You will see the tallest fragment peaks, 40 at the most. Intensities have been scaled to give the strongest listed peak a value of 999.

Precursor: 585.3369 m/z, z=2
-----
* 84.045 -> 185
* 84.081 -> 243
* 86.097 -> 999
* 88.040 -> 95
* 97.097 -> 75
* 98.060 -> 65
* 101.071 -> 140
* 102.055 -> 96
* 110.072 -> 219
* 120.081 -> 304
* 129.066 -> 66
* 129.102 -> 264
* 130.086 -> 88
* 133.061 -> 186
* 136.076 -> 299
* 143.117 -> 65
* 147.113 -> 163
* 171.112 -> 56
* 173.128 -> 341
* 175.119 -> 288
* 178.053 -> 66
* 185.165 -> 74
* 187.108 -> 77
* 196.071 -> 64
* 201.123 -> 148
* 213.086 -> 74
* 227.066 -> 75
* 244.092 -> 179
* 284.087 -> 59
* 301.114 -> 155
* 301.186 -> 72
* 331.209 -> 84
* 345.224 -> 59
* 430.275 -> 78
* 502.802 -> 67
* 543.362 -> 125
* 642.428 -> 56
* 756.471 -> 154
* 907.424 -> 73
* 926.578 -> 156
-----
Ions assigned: 84.045 = imm Q-NH3 | 86.097 = imm L/I | 88.040 = a1 | 101.071 = imm Q | 143.117 = internal-GL-CO | 171.112 = internal-GL | 175.119 = y1 | 227.066 = b2-NH3 | 244.092 = b2 | 284.087 = b3-NH3 | 301.114 = b3 | 331.209 = y3 | 430.275 = y4 | 543.362 = y5 | 642.428 = y6 | 756.471 = y7 | 926.578 = y9
Putative peptide: DQGLNVIVGVR (confident)
Mods: none
Molecular formula: C50H88N16O16
Precursor mass error: +2.4 ppm
Intensity explained: 48%
Backbone bonds with an ion: 8 of 10
Order not shown by the fragments: D1-Q2, G9-V10

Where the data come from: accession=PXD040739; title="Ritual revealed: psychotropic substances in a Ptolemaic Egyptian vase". Conditions of this sample: material: archaeological vase residue (pulverized pottery); extract: SDS digest with trypsin (S-Trap). Digestion was done with trypsin. Instrument: Q Exactive Plus, HCD.